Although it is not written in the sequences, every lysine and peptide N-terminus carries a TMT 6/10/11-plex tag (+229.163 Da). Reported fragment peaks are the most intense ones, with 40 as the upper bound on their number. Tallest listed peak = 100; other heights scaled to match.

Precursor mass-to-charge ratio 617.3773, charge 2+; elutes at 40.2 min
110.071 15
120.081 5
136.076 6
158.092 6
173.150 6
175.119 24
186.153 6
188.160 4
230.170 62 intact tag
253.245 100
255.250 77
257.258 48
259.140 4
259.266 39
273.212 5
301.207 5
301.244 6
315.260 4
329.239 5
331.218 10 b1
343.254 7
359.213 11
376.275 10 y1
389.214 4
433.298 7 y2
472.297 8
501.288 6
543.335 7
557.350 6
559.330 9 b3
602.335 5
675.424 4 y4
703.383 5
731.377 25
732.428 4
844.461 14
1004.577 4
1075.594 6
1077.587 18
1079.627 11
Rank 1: TVELEGK (prob. 0.90)
Calculated monoisotopic mass: 1232.7382 Da
Precursor error: +1.5 ppm
Intensity explained: 17%
Bond coverage: 4 of 6
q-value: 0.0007
Protein match: GTP-binding protein (KIW84_015915, Q08152)
Taxon: Pisum sativum
Order taken from the database: V2-E3, L4-E5

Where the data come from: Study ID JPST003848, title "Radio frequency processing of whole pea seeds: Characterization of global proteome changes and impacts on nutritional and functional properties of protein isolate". The biological source of the sample is Lathyrus oleraceus subsp. oleraceus. Recorded for this sample: material: seed protein isolate. Digestion protease: trypsin. Measurements were performed with Q Exactive as the instrument.